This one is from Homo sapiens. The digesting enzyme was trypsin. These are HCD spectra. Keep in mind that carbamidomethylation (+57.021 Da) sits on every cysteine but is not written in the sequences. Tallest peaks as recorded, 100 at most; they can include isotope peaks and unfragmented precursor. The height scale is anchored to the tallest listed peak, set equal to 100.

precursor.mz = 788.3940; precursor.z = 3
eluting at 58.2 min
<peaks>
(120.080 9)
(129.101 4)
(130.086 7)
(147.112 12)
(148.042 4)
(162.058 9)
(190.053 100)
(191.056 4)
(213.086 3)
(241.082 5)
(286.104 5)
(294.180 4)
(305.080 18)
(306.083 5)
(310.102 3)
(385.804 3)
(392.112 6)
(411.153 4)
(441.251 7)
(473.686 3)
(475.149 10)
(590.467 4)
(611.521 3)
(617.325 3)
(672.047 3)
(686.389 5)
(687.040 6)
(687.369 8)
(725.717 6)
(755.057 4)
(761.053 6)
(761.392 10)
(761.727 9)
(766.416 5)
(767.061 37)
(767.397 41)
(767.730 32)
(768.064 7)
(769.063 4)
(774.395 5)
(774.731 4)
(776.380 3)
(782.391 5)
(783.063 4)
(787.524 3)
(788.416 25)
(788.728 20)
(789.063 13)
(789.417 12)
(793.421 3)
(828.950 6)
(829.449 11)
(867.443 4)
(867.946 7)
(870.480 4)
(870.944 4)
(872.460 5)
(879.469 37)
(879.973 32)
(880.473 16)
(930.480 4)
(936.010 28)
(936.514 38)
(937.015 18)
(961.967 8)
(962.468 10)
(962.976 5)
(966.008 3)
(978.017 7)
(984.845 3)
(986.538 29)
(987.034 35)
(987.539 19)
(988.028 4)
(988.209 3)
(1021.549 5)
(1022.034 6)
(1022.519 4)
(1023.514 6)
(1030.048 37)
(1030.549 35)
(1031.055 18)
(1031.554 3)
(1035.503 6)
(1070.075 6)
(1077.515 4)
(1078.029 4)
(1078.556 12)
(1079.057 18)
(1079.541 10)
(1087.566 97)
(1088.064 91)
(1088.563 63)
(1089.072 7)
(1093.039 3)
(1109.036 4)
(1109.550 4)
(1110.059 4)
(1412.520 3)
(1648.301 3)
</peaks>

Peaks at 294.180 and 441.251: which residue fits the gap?
Gap of 147.071 observed, consistent with residue mass 147.068 for phenylalanine (F).

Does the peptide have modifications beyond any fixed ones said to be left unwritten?
Yes, modified as follows: acetylation on the N-terminus and oxidation on M1.

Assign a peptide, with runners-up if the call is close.
[Acetyl]-M[Oxidation]DSTLTASEIRQRFIDFFK [secure, 99%]

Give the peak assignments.
y(1)+ +K 147.112, y(2)+ +F 294.180, y(3)+ +F 441.251, y(12)++ 793.421, y(13)++ +A 828.950, y(14)++ +T 879.469, y(15)++ +L 936.010, y(16)++ +T 986.538, y(17)++ +S 1030.048, y(17)+++ 687.040, y(18)++ +D 1087.566, b(1)+ +[Acetyl]-M[Oxidation] 190.053, b(2)+ +D 305.080, b(3)+ +S 392.112, b(16)++ 961.967, b(17)++ +F 1035.503, b(18)++ +F 1109.036, y(1)-H2O+ 129.101, y(1)-NH3+ 130.086, y(16)-NH3++ 978.017, y(17)-NH3++ 1021.549, y(18)-H2O++ 1078.556, y(18)-NH3++ 1079.057, b(2)-CH4SO+ 241.082, b(4)-H2O+ 475.149, a(1)+ 162.058, prec-CH4SO+++ 767.061, prec-H2O+++ 782.391, F immonium 120.080, b(1)+ iso1 191.056, b(2)+ iso1 306.083, y(17)+++ iso1 687.369, prec-CH4SO+++ iso1 767.397, prec-CH4SO+++ iso2 767.730, prec-CH4SO+++ iso3 768.064, y(13)++ iso1 829.449, y(14)++ iso1 879.973, y(14)++ iso2 880.473, y(15)++ iso1 936.514, y(15)++ iso2 937.015, b(16)++ iso1 962.468, b(16)++ iso2 962.976, y(16)++ iso1 987.034, y(16)++ iso2 987.539, y(17)++ iso1 1030.549, y(17)++ iso2 1031.055, y(17)++ iso3 1031.554, y(18)++ iso1 1088.064, y(18)++ iso2 1088.563, y(18)++ iso3 1089.072